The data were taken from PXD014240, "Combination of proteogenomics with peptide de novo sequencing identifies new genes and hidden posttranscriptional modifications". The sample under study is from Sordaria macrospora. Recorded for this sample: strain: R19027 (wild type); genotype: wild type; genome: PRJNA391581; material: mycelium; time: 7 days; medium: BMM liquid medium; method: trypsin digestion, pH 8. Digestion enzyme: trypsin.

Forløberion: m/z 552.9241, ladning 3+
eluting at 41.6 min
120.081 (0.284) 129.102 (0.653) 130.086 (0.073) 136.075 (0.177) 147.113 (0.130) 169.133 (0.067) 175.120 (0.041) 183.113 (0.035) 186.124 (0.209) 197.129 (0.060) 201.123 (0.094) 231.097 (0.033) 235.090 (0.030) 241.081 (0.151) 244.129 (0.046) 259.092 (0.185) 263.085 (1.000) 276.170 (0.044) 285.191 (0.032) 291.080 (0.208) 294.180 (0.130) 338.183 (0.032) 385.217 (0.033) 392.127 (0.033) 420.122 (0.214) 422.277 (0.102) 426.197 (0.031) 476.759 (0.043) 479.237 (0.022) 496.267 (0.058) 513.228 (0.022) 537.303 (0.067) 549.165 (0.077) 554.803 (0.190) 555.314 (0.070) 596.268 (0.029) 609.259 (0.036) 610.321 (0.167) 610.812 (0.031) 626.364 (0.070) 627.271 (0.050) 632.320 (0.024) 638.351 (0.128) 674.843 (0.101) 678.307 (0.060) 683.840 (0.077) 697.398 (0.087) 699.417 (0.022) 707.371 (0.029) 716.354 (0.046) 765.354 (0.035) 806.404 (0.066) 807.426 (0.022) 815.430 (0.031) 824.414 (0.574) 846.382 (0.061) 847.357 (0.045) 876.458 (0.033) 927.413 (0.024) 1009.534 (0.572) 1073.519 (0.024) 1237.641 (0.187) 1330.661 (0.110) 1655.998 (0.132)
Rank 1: C(pyrocam)FEEVGKGETDKFK (0.75)
Precursor neutral mass: 1655.750 Da
Peak identities:
120.081 (0.284)[imm(F)] 129.102 (0.653)[y1-H2O] 130.086 (0.073)[y1-NH3] 136.075 (0.177)[?] 147.113 (0.130)[y1] 169.133 (0.067)[?] 175.120 (0.041)[?] 183.113 (0.035)[?] 186.124 (0.209)[int GK] 197.129 (0.060)[?] 201.123 (0.094)[?] 231.097 (0.033)[int ET] 235.090 (0.030)[?] 241.081 (0.151)[int EE-H2O] 244.129 (0.046)[int DK] 259.092 (0.185)[int EE] 263.085 (1.000)[a2] 276.170 (0.044)[y2-H2O] 285.191 (0.032)[int VGK] 291.080 (0.208)[b2] 294.180 (0.130)[y2] 338.183 (0.032)[?] 385.217 (0.033)[?] 392.127 (0.033)[a3] 420.122 (0.214)[b3] 422.277 (0.102)[y3] 426.197 (0.031)[?] 476.759 (0.043)[y8^2+] 479.237 (0.022)[?] 496.267 (0.058)[y9-H2O^2+] 513.228 (0.022)[?] 537.303 (0.067)[y4] 549.165 (0.077)[b4] 554.803 (0.190)[y10^2+] 555.314 (0.070)[?] 596.268 (0.029)[?] 609.259 (0.036)[?] 610.321 (0.167)[y11-H2O^2+] 610.812 (0.031)[y11-NH3^2+] 626.364 (0.070)[?] 627.271 (0.050)[?] 632.320 (0.024)[?] 638.351 (0.128)[y5] 674.843 (0.101)[y12-H2O^2+] 678.307 (0.060)[?] 683.840 (0.077)[y12^2+] 697.398 (0.087)[?] 699.417 (0.022)[?] 707.371 (0.029)[?] 716.354 (0.046)[?] 765.354 (0.035)[?] 806.404 (0.066)[y7-H2O] 807.426 (0.022)[?] 815.430 (0.031)[?] 824.414 (0.574)[y7] 846.382 (0.061)[?] 847.357 (0.045)[?] 876.458 (0.033)[?] 927.413 (0.024)[?] 1009.534 (0.572)[y9] 1073.519 (0.024)[?] 1237.641 (0.187)[y11] 1330.661 (0.110)[?] 1655.998 (0.132)[?]